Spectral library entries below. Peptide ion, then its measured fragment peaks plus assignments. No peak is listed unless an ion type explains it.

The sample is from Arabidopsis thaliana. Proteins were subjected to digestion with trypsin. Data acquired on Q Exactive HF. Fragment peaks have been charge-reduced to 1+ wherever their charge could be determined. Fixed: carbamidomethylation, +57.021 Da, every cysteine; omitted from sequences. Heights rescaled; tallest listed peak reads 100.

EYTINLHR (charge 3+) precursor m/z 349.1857
74.061[11] (T immonium)
84.045[15] (E-18 immonium)
86.097[28] (L/I immonium)
87.056[1] (N immonium)
102.055[5] (a1)
110.072[1] (H immonium)
136.076[54] (Y immonium)
175.119[16] (y1)
187.144[70] (internal TI-28)
197.128[1] (internal TI-18)
200.139[4] (internal IN-28)
213.134[3] (y3^2)
215.139[11] (internal TI)
228.134[5] (internal IN)
261.642[4] (y4-17^2)
265.119[14] (a2)
275.102[5] (b2-18)
312.178[16] (y2)
318.184[3] (y5-17^2)
329.180[4] (internal TIN)
376.150[3] (b3-18)
425.261[16] (y3)
478.278[4] (internal INLH)
522.279[7] (y4-17)
539.305[100] (y4)
652.389[33] (y5)
735.424[6] (y6-18)
753.436[29] (y6)
916.492[2] (y7)
Conf.: 0.99

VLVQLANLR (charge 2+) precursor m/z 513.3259
72.081[62] (V immonium)
84.045[6] (Q-17 immonium)
86.097[100] (L/I immonium)
101.071[8] (Q immonium)
175.119[18] (y1)
185.165[90] (a2)
200.139[4] (internal VQ-28)
213.160[90] (b2)
228.134[24] (internal VQ)
242.150[5] (internal QL)
288.203[5] (y2)
312.226[10] (b3)
341.218[8] (internal LVQ)
357.716[4] (y6^2)
402.247[6] (y3)
407.250[5] (y7^2)
473.282[32] (y4)
586.367[49] (y5)
697.397[10] (y6-17)
714.426[69] (y6)
813.494[66] (y7)
926.579[5] (y8)
Conf.: 0.99